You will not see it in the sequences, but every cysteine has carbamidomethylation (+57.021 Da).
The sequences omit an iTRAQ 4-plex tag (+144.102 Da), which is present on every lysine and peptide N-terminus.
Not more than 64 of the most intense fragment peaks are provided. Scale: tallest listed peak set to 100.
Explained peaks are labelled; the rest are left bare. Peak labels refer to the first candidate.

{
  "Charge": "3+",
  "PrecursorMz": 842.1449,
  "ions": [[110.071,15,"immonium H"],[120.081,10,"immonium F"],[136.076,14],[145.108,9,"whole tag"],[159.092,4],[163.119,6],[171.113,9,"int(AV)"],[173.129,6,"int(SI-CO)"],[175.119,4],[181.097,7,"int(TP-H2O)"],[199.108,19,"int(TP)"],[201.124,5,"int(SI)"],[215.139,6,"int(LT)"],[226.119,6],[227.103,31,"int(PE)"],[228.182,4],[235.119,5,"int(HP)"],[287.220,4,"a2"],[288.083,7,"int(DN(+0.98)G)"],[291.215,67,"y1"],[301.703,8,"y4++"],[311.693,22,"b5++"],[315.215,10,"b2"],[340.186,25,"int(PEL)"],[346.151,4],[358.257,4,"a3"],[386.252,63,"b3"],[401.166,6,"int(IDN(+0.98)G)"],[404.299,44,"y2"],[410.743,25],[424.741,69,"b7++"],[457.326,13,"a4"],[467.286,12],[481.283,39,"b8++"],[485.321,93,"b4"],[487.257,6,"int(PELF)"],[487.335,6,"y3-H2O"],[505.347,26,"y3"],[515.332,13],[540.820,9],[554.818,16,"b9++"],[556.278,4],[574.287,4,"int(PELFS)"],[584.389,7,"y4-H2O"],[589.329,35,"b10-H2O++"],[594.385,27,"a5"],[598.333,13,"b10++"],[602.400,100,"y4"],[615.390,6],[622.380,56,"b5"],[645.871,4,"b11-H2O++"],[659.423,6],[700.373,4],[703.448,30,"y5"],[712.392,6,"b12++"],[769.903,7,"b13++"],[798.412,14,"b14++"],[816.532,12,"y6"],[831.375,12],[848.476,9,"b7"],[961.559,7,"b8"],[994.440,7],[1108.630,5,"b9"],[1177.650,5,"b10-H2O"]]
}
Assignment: GIAVHPELFSIDN(+0.98)GLLTPTLK - 0.98
Mods: deamidation on N13
Chemical formula: C111[13C]6H190N26[15N]2O33
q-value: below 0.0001
Protein: Long-chain-fatty-acid--CoA ligase 1 (Acsl1, P41216)
Residues: 656-676
Measured neutral mass: 2523.413 Da
Order taken from the database: G1-I2, P6-E7, I11-D12

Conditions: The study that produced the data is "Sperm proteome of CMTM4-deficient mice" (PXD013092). Sampled organism(s): Mus musculus. The sample: material: sperm; itraq mix: Cmtm4 knockout and wild type. Proteins were proteolysed with trypsin. These spectra were measured on Q Exactive.